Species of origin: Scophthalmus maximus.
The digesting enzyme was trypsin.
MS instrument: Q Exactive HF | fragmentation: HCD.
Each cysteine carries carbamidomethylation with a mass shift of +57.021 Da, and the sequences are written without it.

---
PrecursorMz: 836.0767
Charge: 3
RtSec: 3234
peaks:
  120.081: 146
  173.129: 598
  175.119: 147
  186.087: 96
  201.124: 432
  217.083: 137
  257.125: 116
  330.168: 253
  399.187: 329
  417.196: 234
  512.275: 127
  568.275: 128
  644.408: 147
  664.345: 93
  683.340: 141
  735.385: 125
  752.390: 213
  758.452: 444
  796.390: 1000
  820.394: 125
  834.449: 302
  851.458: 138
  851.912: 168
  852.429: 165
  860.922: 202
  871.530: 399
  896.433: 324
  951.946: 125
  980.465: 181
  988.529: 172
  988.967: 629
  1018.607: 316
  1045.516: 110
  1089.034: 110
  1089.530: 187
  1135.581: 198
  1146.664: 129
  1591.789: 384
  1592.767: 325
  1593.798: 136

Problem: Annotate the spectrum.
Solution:
mz,ion
175.119,y1 +R
568.275,y4 +ETY
752.390,y6 +AL
851.458,y7 +V
988.529,y8 +H
1135.581,y9 +F
683.340,y11²⁺ +TE
1591.789,y13 +PE
796.390,y13²⁺
860.922,y14²⁺ +E
896.433,y15²⁺ +A
988.967,y17²⁺ +GQ
1045.516,y18²⁺ +I
1089.034,y19²⁺ +S
201.124,b2 +SL
330.168,b3 +E
417.196,b4 +S
834.449,y7-NH3
851.912,y14-H2O²⁺
951.946,y16-NH3²⁺
980.465,y17-NH3²⁺
399.187,b4-H2O
512.275,b5-H2O
173.129,a2
186.087,int. GQ
217.083,int. ES
257.125,int. GQA
120.081,imm(F)
1089.530,y19²⁺ isotope

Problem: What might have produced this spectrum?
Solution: SLESIGQAEPETEFHVALETYR
P(correct): 99%